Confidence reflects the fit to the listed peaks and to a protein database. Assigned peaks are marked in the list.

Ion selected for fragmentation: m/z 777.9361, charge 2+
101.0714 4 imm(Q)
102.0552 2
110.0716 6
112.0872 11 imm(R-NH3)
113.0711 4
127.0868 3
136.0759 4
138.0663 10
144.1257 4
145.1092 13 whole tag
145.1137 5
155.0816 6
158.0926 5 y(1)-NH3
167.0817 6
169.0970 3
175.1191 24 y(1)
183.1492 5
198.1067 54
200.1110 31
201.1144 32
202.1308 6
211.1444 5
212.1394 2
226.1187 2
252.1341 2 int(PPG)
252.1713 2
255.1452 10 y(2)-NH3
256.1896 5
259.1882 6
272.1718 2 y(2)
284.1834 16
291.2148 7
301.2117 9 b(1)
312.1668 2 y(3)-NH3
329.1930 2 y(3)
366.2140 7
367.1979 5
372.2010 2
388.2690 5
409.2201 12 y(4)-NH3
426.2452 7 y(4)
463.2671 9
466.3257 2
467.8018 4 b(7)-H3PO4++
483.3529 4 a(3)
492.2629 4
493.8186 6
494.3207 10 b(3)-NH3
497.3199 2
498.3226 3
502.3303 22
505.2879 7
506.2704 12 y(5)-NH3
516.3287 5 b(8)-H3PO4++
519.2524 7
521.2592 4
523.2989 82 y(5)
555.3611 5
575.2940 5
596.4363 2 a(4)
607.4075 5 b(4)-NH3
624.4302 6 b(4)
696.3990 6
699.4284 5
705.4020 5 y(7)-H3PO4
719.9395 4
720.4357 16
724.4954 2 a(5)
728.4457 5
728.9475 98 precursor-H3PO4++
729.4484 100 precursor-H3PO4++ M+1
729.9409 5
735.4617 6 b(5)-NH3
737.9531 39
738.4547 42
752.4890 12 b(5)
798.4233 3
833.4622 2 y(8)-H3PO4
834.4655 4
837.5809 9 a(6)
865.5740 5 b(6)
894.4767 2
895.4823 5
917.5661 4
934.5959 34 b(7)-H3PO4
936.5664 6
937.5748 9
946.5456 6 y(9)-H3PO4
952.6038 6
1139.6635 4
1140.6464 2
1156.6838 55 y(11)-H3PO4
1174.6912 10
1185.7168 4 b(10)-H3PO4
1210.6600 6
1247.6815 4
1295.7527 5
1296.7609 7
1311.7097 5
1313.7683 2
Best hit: [iTRAQ4plex]-RPILQLS[Phospho]PPGPR
Confidence: 99%
Molecular formula: C64[13C]3H116N20[15N]O19P; Mass error: +0.7 ppm; Source protein: Formin-binding protein 4 (Fnbp4, Q6ZQ03); Order taken from the database: P2-L4

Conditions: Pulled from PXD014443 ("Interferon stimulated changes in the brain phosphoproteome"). The sample is from Mus musculus. Experimental condition: material: primary astrocytes; extract: singly phosphorylated peptides; fraction: 2. The enzyme used for digestion was trypsin. The measurements were made on Q Exactive.